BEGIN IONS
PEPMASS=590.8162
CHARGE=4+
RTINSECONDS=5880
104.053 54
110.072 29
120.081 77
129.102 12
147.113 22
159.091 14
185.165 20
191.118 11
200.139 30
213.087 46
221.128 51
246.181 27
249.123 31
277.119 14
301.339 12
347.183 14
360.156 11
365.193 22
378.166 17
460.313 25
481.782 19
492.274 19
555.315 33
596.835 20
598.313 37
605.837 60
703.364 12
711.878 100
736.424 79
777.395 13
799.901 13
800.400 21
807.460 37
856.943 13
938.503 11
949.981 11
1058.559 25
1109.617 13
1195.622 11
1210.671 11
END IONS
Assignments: 147.113 y1; 246.181 y2; 460.313 y4; 736.424 y6; 807.460 y7; 938.503 y8; 365.193 b3; 481.782 b9^2; 1109.617 b10; 555.315 b10^2; 1210.671 b11; 605.837 b11^2; 711.878 b13^2; 777.395 b14^2; 129.102 y1-H2O; 347.183 b3-H2O; 596.835 b11-H2O^2; 703.364 b13-NH3^2; 200.139 a2; 213.087 int PD; 221.128 int FT-CO; 249.123 int FT; 277.119 int FE; 360.156 int FET-H2O; 378.166 int FET; 104.053 imm M; 110.072 imm H; 120.081 imm F
Best candidate: NIHGIRTGLFTPDMAFETIVK
Probability: 0.99
Modifications: none
Elemental formula: C107H170N28O30S
Monoisotopic mass: 2359.2358 Da
Mass error: -0.1 ppm
Share of listed intensity explained: 81%
Bonds covered: 10 of 20
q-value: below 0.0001
Organism: Mus musculus
Neutral mass: 2359.236 Da
Order taken from the database: N1-H3, G4-L9, P12-D13, F16-E17, T18-I19

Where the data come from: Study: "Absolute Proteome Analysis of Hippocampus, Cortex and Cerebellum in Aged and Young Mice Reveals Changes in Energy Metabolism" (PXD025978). organism=Mus musculus. Protease: trypsin. Fragmentation was carried out by HCD, with Q Exactive HF as the instrument.